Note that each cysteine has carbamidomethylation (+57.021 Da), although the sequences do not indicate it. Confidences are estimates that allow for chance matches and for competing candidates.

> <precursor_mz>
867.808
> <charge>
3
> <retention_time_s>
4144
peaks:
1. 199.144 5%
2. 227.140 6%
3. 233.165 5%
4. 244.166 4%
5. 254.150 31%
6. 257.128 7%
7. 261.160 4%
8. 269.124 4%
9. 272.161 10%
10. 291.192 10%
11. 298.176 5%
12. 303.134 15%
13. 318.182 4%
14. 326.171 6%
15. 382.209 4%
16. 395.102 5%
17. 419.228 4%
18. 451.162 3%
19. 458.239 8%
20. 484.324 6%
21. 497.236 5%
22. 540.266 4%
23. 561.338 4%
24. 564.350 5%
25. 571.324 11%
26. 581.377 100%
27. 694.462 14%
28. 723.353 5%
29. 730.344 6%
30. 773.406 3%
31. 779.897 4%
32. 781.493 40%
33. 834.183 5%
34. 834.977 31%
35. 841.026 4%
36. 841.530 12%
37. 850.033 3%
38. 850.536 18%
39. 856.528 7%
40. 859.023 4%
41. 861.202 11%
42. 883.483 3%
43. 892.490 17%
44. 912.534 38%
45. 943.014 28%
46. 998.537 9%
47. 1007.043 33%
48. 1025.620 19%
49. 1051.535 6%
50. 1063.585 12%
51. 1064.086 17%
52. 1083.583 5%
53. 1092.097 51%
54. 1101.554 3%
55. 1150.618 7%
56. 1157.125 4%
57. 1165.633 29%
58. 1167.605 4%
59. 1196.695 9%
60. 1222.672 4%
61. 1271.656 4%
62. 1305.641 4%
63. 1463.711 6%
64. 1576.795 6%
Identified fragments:
mz,ion
484.324,y4
581.377,y5
291.192,y5 2+
694.462,y6
781.493,y7
912.534,y8
1025.620,y9
834.977,y15 2+
892.490,y16 2+
943.014,y17 2+
1007.043,y18 2+
1063.585,y19 2+
1092.097,y20 2+
1165.633,y21 2+
272.161,b3
419.228,b4
1463.711,b14
1576.795,b15
564.350,y5-NH3
561.338,y10-NH3 2+
883.483,y16-H2O 2+
998.537,y18-NH3 2+
1083.583,y20-NH3 2+
1157.125,y21-NH3 2+
254.150,b3-H2O
458.239,b5-H2O
571.324,b6-H2O
723.353,b14-H2O 2+
779.897,b15-H2O 2+
244.166,a3
233.165,int(IF-CO)
261.160,int(IF)
298.176,int(SLP)
318.182,int(IFG)
1064.086,y19 2+ isotope
Likeliest peptide: GTIFGLQTN(+0.98)GRTESILMSLPPLVR 0.99
Mods: deamidation on N9
Molecular formula: C115H193N31O35S
Calculated monoisotopic mass: 2600.3996 Da
Share of listed intensity explained: 76%
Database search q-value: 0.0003
Protein match: Oxygen-dependent coproporphyrinogen-III oxidase (hemF, P72848)
Position in protein: 288-311
Protein's organism: Synechocystis sp.
Order taken from the database: G1-I3, G10-S14, P21-R24

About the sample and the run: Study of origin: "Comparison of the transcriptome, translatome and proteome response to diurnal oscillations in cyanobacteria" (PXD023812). Species: Synechocystis sp. PCC 6803 substr. GT-I. Conditions of this sample: strain: PCC 6803 substrain GT-I; material: cells; medium: BG-11; setting: turbidostat photobioreactor, artificial day-night light regime, 7% CO2. Proteolysis was carried out with trypsin. The instrument was Q Exactive HF, and the fragmentation method was HCD.